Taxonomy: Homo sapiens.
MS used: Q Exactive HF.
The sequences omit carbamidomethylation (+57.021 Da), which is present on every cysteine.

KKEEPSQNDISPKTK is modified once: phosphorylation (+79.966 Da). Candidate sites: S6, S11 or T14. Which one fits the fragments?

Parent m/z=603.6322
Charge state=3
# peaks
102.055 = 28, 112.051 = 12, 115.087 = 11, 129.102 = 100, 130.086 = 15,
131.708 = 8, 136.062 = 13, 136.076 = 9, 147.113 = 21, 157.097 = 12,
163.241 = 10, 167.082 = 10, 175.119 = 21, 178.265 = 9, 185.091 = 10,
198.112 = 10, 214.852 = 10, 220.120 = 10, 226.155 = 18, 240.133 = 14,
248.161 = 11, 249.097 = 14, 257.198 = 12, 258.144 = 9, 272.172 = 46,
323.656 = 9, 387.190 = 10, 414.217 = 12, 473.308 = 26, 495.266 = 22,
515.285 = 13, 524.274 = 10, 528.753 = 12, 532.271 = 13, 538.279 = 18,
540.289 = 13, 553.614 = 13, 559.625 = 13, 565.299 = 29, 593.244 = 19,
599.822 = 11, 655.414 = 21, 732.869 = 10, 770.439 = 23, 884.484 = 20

The modification must be on S11, not on T14, to fit y2 at 248.161 and y4 at 473.308. The ions b7++ at 414.217 and b9++ at 528.753 fit S11 and not S6. S11 is the site: KKEEPSQNDIS[+79.9663]PKTK.

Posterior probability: 99%
Peak annotations: imm E 102.06; b2++ 129.10; y1-NH3 130.09; y1 147.11; y2 248.16; b2 257.20; b4++ 258.14; KEE internal 387.19; b7++ 414.22; y4 473.31; b4 515.29; b9++ 528.75; y6-H3PO4 655.41; y7-H3PO4 770.44; y8-H3PO4 884.48